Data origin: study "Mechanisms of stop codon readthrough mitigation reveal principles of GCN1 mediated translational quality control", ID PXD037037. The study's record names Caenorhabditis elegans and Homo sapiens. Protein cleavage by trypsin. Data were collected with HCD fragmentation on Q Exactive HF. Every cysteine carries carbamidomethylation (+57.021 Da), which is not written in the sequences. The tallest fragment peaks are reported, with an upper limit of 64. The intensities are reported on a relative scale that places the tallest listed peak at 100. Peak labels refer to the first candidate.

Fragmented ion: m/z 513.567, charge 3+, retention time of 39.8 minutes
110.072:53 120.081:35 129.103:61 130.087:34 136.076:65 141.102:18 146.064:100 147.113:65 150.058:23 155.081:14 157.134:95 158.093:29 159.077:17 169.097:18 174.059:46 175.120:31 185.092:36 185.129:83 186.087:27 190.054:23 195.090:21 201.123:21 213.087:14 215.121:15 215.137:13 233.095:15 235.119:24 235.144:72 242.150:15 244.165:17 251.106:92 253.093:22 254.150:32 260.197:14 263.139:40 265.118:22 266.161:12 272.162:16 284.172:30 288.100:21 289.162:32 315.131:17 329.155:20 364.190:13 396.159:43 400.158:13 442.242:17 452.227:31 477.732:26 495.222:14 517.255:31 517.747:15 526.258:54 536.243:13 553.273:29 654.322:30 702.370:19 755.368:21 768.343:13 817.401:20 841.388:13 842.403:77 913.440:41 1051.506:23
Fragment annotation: 147.113 [y1 +K] | 284.172 [y2 +H] | 702.370 [y5 +FRD] | 817.401 [y6 +D] | 477.732 [y7(2+) +H] | 1051.506 [y8 +P] | 526.258 [y8(2+)] | 174.059 [b1 +[Acetyl]-M] | 288.100 [b2 +N] | 129.103 [y1-H2O] | 130.087 [y1-NH3] | 266.161 [y2-H2O] | 517.255 [y8-H2O(2+)] | 517.747 [y8-NH3(2+)] | 146.064 [a1] | 315.131 [internal NAE] | 768.343 [internal PHDFRD] | 110.072 [immonium H] | 120.081 [immonium F]
Rank 1: [Acetyl]-MNAEPHDFRDHK 0.99
Molecular formula: C65H95N21O21S
Monoisotopic mass: 1537.6732 Da
Share of listed intensity explained: 33%
Backbone bonds with an ion: 8 of 11
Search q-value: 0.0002
Source protein: HIG1 domain-containing protein (CELE_T20D3.6, O01257)
Species: Caenorhabditis elegans
Precursor neutral mass: 1537.679 Da
Residues the ladder does not order: A3-E4, F8-D10